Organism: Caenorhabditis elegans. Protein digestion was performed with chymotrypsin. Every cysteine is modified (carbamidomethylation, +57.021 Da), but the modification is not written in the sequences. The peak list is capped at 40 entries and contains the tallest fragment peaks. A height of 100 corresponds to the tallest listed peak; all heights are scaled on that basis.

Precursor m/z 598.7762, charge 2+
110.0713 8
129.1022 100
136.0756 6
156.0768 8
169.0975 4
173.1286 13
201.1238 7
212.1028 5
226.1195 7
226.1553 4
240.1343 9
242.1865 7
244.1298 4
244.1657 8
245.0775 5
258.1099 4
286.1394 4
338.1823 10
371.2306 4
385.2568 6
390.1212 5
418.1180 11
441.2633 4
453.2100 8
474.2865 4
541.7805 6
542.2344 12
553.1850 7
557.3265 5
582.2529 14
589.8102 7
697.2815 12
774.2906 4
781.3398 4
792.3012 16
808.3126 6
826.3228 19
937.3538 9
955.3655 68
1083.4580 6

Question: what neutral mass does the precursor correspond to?
It is 1195.538 Da, since (m/z − 1.00728) × 2 gives that value.

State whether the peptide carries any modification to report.
No, none to report.

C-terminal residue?
Tyrosine [Y].

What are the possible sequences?
  LKEEDEDRY [secure]

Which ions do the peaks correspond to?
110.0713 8 ?
129.1022 100 ?
136.0756 6 imm Y
156.0768 8 ?
169.0975 4 ?
173.1286 13 ?
201.1238 7 ?
212.1028 5 ?
226.1195 7 ?
226.1553 4 ?
240.1343 9 ?
242.1865 7 b2
244.1298 4 ?
244.1657 8 ?
245.0775 5 internal ED
258.1099 4 ?
286.1394 4 ?
338.1823 10 y2
371.2306 4 b3
385.2568 6 ?
390.1212 5 ?
418.1180 11 ?
441.2633 4 ?
453.2100 8 y3
474.2865 4 ?
541.7805 6 ?
542.2344 12 y8^2
553.1850 7 ?
557.3265 5 ?
582.2529 14 y4
589.8102 7 ?
697.2815 12 y5
774.2906 4 ?
781.3398 4 ?
792.3012 16 ?
808.3126 6 y6-H2O
826.3228 19 y6
937.3538 9 y7-H2O
955.3655 68 y7
1083.4580 6 y8

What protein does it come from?
Large ribosomal subunit protein uL18 (rpl-5, P49405), residues 210 to 218.

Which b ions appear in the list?
b2 and b3.